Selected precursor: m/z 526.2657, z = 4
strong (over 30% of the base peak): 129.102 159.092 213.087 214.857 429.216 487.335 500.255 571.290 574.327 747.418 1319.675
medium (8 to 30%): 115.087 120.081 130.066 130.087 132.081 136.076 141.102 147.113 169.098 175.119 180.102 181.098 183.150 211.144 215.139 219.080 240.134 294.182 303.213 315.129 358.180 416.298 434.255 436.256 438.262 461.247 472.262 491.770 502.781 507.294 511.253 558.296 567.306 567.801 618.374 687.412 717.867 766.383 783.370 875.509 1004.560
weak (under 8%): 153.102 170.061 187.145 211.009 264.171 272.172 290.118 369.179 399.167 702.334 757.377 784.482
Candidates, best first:
#1 APLM[Oxidation]AAPDWEEKEMALRK (99%)
Modified residues: oxidation on M4
Molecular formula: C92H148N24O28S2
Backbone bonds with an ion: 15 of 17
Protein's organism: Brachypodium distachyon
Order taken from the database: A1-P2, L3-M4
Labelled peaks:
W immonium 159.09
b5 500.26
y1-18 129.10
b4 429.22
b6 571.29
y6 747.42
y10 1319.68
y4 487.34
int. PD 213.09
a5 472.26
y12^2 766.38
int. PLM[Oxidation] 358.18
y5 618.37
int. PL-28 183.15
b2 169.10
b5-64 436.26
int. AAP 240.13
a2 141.10
b8 783.37
y1-17 130.09
y1 147.11
int. M[Oxidation]A 219.08
b6-64 507.29
y7^2 438.26
y2 303.21
y8 1004.56
int. PL 211.14
y11^2 717.87
y9-18^2 558.30
y3 416.30
y7 875.51
y8^2 502.78
y12^3 511.25
y9^2 567.31
b3-18 264.17
int. M[Oxidation]AA 290.12
int. PDW 399.17
y12-18^2 757.38

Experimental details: Organism of origin: Brachypodium distachyon. Conditions of this sample: material: leaf; health: healthy; extract: co-immunoprecipitation eluate, in-gel trypsin digest. Digestion: trypsin. The instrument used was Q Exactive HF. Where isotope peaks gave a fragment's charge, it was converted to its singly charged m/z.